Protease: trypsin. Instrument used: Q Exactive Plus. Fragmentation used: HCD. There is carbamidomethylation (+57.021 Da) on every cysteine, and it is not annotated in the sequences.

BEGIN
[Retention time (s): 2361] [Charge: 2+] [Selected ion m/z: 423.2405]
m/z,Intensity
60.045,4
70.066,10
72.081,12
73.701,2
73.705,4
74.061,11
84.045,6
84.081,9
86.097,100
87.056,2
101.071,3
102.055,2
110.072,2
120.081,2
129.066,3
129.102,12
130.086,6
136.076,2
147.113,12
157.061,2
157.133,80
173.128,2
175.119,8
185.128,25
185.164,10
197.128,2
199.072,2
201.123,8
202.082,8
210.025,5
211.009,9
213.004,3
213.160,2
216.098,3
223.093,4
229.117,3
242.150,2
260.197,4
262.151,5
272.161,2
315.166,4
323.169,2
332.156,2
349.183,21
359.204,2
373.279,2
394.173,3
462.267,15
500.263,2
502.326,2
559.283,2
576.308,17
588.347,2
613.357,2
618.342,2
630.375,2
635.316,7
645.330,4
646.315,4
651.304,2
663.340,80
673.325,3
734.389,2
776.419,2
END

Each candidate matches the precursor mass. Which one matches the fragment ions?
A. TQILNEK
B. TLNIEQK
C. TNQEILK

Choice C (TNQEILK). Number of matched b and y ions: 1 for A, 1 for B and 6 for C.

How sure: highly likely, 95%
Assigned peaks:
mz,ion
74.06,a(1)
84.05,imm E-18
84.08,imm K-17
86.10,imm L/I
87.06,imm N
101.07,imm Q
102.06,imm E
129.10,y(1)-18
130.09,y(1)-17
147.11,y(1)
199.07,b(2)-17
216.10,b(2)
260.20,y(2)
373.28,y(3)
502.33,y(4)
613.36,y(5)-17
630.38,y(5)